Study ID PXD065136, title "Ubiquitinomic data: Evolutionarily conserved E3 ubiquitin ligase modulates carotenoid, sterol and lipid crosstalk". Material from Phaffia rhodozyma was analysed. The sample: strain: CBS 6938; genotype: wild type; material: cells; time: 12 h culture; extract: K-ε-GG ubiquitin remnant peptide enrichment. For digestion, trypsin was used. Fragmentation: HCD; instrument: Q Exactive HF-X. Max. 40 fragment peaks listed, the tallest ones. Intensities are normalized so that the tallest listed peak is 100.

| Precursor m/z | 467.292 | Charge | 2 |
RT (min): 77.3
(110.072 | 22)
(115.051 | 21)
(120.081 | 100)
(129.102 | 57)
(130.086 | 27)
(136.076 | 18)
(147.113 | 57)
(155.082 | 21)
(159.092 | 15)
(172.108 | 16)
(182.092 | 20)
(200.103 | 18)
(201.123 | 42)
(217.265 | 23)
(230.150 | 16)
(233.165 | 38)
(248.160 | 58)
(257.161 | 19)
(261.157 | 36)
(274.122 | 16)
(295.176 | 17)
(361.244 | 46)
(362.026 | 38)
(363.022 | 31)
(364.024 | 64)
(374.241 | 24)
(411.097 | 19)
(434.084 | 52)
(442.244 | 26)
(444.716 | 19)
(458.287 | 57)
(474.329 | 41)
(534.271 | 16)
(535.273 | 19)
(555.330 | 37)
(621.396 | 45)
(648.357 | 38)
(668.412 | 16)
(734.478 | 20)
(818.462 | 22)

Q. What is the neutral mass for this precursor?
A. Mass (neutral) 932.569 Da, computed as (m/z − 1.00728) × 2.

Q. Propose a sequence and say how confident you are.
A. {"QALFILTK": "99%"}

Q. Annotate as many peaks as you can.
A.
* 147.11 = y1
* 248.16 = y2
* 361.24 = y3
* 474.33 = y4
* 621.40 = y5
* 734.48 = y6
* 200.10 = b2
* 129.10 = y1-H2O
* 130.09 = y1-NH3
* 230.15 = y2-H2O
* 182.09 = b2-H2O
* 295.18 = b3-H2O
* 442.24 = b4-H2O
* 555.33 = b5-H2O
* 668.41 = b6-H2O
* 172.11 = a2
* 458.29 = parent-H2O 2+
* 374.24 = int(LFI)
* 120.08 = F immonium

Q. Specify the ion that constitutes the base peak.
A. The peak at m/z 120.081 belongs to F immonium, i.e. the immonium ion of phenylalanine.

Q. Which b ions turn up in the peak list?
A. b2.

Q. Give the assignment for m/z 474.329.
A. The ion observed at m/z 474.329 is y4. It represents the last 4 residues (ILTK), charge 1+.

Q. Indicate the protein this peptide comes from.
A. Serine/threonine-protein phosphatase (A0A0F7SHP5), residues 104 to 111.